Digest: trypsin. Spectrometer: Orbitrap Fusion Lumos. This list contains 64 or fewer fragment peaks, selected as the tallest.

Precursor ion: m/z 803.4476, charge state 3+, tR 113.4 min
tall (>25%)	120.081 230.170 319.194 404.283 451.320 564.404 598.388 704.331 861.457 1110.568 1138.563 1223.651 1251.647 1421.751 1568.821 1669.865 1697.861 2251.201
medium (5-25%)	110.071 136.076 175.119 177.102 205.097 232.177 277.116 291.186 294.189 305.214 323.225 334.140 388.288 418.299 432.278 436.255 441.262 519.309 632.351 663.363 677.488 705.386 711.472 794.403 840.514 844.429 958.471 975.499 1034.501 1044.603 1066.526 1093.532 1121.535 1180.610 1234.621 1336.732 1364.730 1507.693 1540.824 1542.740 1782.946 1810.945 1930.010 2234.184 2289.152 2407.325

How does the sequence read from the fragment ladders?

The precursor ion at m/z 803.4476 carries charge 3+, so its neutral mass is 2407.321 Da.

Here is the y series, read from the C-terminus and starting from water plus a proton (19.018):
y1 451.320: +432.302 = K(+304.21)
y2 598.388: +147.068 = F
y3 711.472: +113.084 = L/I
y4 840.514: +129.042 = E
y6 1044.603: +204.089 = a gap (could be F + G, in either order)
The last y ion falls 1363.73 short of MH+, which corresponds to a gap, left open

The b ladder begins at 1.007 (a proton) and is read from the N-terminus:
b1 436.255: +435.248 = M with the terminal +304.21
b ion 861.457: +425.202 = a gap, left open
b ion 975.499: +114.042 = N
b ion 1138.563: +163.064 = Y
b ion 1251.647: +113.084 = L/I
b ion 1364.730: +113.083 = L/I
b ion 1421.751: +57.021 = G
b ion 1568.821: +147.070 = F
b ion 1697.861: +129.040 = E
b ion 1810.945: +113.084 = L/I
Between the last b ion and the whole peptide (MH+ - H2O): 579.37 = a gap (could be F + K(+304.21), in either order)

From these steps alone: [+304.2071]-M<425.202>NYLLGFELFK[+304.2071]. L is written for L/I.

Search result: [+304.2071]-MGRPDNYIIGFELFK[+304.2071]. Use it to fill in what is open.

425.202 = GRPD (calculated 425.202)
Peptide mass: 2407.322 Da (calculated).

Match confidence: very strong, 99%
Labelled peaks:
- imm(F), 120.081
- imm(Y), 136.076
- int. GF-CO, 177.102
- int. GF, 205.097
- int. FE, 277.116
- y2-NH3²⁺, 291.186
- whole tag, 305.214
- int. GFE, 334.140
- b1, 436.255
- y1, 451.320
- y2, 598.388
- b3-NH3, 632.351
- y3, 711.472
- y4, 840.514
- b5-NH3, 844.429
- b5, 861.457
- b6-NH3, 958.471
- b6, 975.499
- y6, 1044.603
- a7, 1110.568
- b7-NH3, 1121.535
- b7, 1138.563
- a8, 1223.651
- b8-NH3, 1234.621
- b8, 1251.647
- a9, 1336.732
- b9, 1364.730
- b10, 1421.751
- a11, 1540.824
- b11, 1568.821
- a12, 1669.865
- b12, 1697.861
- a13, 1782.946
- b13, 1810.945